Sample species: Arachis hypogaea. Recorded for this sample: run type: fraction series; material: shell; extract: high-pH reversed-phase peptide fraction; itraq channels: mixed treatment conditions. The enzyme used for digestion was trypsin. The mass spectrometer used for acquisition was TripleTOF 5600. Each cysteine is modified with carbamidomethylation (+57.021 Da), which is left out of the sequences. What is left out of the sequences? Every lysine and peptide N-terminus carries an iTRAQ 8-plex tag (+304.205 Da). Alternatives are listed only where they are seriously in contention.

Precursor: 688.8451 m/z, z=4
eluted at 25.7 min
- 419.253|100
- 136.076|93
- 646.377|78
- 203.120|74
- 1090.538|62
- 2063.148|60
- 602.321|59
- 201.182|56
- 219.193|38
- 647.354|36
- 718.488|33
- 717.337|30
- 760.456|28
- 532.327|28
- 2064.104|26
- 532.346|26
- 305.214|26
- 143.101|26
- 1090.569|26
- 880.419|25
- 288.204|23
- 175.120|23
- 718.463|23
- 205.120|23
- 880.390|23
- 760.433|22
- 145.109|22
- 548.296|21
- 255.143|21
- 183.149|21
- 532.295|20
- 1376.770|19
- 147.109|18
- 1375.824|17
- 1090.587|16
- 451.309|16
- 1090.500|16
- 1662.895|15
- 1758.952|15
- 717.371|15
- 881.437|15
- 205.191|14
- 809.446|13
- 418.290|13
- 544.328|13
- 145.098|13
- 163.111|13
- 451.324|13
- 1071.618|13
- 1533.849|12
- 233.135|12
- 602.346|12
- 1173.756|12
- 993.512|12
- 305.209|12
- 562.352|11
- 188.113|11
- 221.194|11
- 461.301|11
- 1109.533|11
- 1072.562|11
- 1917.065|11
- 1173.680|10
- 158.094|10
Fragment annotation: {"y1 +R": 175.120, "y2 +L": 288.204, "y5 +ANE": 602.321, "y6 +D": 717.337, "y7 +Y": 880.419, "y8 +L": 993.512, "y9 +P": 1090.538, "b1 +N": 419.253, "b2 +I": 532.346, "b3 +N": 646.377, "b4 +Y": 809.446, "b7 +EYK": 1533.849, "b8 +E": 1662.895, "y1-NH3": 158.094, "y9-H2O": 1072.562, "Imm-Y": 136.076, "cleaved tag": 305.214, "y7 iso1": 881.437}
First choice: NINYEYKEPLYDANELR
Match confidence: firm
PTMs: only the fixed ones
Molecular formula: C110[13C]14H190N30[15N]2O38
Theoretical neutral mass: 2751.4329 Da
Share of listed intensity explained: 39%
Bond coverage: 12 of 16
Residues whose order the peaks leave open: E5-K7, A13-E15